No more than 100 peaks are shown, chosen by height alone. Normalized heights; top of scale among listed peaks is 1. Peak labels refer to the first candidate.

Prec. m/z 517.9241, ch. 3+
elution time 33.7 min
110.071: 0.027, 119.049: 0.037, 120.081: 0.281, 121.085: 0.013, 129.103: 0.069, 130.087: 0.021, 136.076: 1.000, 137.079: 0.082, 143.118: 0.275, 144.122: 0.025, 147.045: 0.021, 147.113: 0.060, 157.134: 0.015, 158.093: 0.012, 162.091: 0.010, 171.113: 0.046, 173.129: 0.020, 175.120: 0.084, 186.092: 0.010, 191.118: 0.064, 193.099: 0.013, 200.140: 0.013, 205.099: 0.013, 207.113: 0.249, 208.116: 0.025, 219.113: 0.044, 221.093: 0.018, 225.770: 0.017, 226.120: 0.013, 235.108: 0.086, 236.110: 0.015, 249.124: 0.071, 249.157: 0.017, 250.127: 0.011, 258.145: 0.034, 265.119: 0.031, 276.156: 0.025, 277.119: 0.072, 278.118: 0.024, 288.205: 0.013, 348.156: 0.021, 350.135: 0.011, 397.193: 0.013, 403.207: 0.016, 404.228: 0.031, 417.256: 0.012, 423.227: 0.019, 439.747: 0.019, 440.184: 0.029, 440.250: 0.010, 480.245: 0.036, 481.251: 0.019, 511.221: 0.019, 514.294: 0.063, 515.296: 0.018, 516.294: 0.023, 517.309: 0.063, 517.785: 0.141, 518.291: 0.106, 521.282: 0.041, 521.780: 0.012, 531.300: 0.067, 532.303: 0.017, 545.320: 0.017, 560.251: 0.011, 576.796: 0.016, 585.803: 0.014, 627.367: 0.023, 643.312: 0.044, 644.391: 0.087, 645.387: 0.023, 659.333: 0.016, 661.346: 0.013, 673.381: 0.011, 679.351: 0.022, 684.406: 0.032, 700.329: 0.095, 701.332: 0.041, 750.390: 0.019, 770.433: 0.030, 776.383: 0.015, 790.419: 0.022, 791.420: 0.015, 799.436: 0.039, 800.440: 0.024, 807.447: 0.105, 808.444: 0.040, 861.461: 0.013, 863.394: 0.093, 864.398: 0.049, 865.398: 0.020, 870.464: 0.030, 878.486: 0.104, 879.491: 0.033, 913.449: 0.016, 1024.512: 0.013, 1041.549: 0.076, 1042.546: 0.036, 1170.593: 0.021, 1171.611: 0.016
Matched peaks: y1 = 147.113, y3 = 417.256, y4 = 531.300, y5 = 644.391, y6 = 807.447, y6++ = 404.228, y7 = 878.486, y7++ = 439.747, y8 = 1041.549, y8++ = 521.282, y9 = 1170.593, y9++ = 585.803, y10++ = 659.333, b2 = 235.108, b4 = 511.221, y1-H2O = 129.103, y1-NH3 = 130.087, y5-NH3 = 627.367, y6-NH3 = 790.419, y7-NH3 = 861.461, y8-NH3 = 1024.512, y9-H2O++ = 576.796, a2 = 207.113, prec++ = 776.383, int AF-CO = 191.118, int AF = 219.113, int FE-CO = 249.124, int FE = 277.119, int AFE = 348.156, int FEY = 440.184, F immonium = 120.081, Y immonium = 136.076, F immonium M+1 = 121.085, Y immonium M+1 = 137.079, a2 M+1 = 208.116, b2 M+1 = 236.110, int FE-CO M+1 = 250.127, y7++ M+1 = 440.250, y8++ M+1 = 521.780, y4 M+1 = 532.303, y6-NH3 M+1 = 791.420, y6 M+1 = 808.444, y7 M+1 = 879.491, y8 M+1 = 1042.546
Best hit: YAFEYAYLNNRK (99%)
Modified residues: none | Monoisotopic mass: 1550.7518 Da | Explained intensity: 61% | Cleavages seen: 9 of 11 | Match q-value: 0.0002 | Neutral mass: 1550.750 Da

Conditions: This one is from Triticum aestivum. GFP-tagged wheat proteins TaRACK1B, TaSGT1 and TaHSP90 were transiently expressed in wheat protoplasts and immunoprecipitated to identify their co-purifying interacting proteins by LC-MS/MS. Each run holds the pull-down of one bait protein. Recorded for this sample: material: protoplasts; genotype: transient expression of TaSGT1-GFP; treatment: bait TaSGT1-GFP; time: 16 h after transfection; extract: immunoprecipitation eluate. The proteins underwent trypsin digestion. Fragmentation: HCD.